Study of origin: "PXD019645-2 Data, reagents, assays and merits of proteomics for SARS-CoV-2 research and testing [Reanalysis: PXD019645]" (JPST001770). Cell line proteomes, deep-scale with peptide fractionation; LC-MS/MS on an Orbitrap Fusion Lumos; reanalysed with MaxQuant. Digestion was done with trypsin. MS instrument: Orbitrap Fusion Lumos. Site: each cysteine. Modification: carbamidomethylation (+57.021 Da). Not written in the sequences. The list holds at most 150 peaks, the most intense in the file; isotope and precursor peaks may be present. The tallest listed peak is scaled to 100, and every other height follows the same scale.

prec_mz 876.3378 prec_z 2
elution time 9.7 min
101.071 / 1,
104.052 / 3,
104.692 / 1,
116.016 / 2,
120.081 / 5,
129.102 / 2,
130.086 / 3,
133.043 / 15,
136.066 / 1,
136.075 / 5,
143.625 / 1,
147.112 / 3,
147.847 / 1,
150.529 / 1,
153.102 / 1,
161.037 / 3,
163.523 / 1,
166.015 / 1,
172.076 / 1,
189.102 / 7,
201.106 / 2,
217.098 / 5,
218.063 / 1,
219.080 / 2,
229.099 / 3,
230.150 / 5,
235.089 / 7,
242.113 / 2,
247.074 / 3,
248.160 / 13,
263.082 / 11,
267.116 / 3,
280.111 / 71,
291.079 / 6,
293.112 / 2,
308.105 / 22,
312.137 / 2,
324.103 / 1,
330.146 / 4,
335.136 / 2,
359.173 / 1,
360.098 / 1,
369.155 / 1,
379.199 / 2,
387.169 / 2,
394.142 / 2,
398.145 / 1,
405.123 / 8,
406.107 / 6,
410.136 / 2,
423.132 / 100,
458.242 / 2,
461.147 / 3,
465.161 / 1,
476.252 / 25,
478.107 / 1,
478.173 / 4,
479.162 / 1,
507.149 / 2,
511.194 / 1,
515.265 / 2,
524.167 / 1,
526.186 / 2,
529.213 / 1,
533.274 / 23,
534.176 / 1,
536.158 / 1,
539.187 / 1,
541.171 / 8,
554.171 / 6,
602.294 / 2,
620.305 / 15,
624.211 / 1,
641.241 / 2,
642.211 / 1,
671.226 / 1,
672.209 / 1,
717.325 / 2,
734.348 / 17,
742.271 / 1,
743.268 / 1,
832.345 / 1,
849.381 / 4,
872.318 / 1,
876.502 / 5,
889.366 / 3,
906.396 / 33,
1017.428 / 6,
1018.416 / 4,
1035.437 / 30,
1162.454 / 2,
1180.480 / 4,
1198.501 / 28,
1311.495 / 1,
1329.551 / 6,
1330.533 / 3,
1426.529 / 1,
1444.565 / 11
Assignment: CFDMYEGDNSGPMTK (confidence 0.99)
Molecular formula: C72H106N18O27S3
Intensity explained: 82%
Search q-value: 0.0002
Assignments: 104.052 -> immonium M | 120.081 -> immonium F | 129.102 -> y1-H2O | 130.086 -> y1-NH3 | 133.043 -> a1 | 136.075 -> immonium Y | 147.112 -> y1 | 201.106 -> int PM-CO | 219.080 -> int DM-CO | 229.099 -> int PM | 230.150 -> y2-H2O | 242.113 -> int SGP | 247.074 -> int DM | 248.160 -> y2 | 280.111 -> a2 | 293.112 -> int YE | 308.105 -> b2 | 312.137 -> int PMT-H2O | 330.146 -> int PMT | 379.199 -> y3 | 387.169 -> int GPMT | 394.142 -> int FDM | 405.123 -> b3-H2O | 410.136 -> int DMY | 423.132 -> b3 | 458.242 -> y4-H2O | 465.161 -> int YEGD | 476.252 -> y4 | 515.265 -> y5-H2O | 533.274 -> y5 | 536.158 -> b4-H2O | 554.171 -> b4 | 602.294 -> y6-H2O | 620.305 -> y6 | 717.325 -> y7-NH3 | 734.348 -> y7 | 832.345 -> y8-NH3 | 849.381 -> y8 | 889.366 -> y9-NH3 | 906.396 -> y9 | 1017.428 -> y10-H2O | 1018.416 -> y10-NH3 | 1035.437 -> y10 | 1180.480 -> y11-H2O | 1198.501 -> y11 | 1329.551 -> y12 | 1444.565 -> y13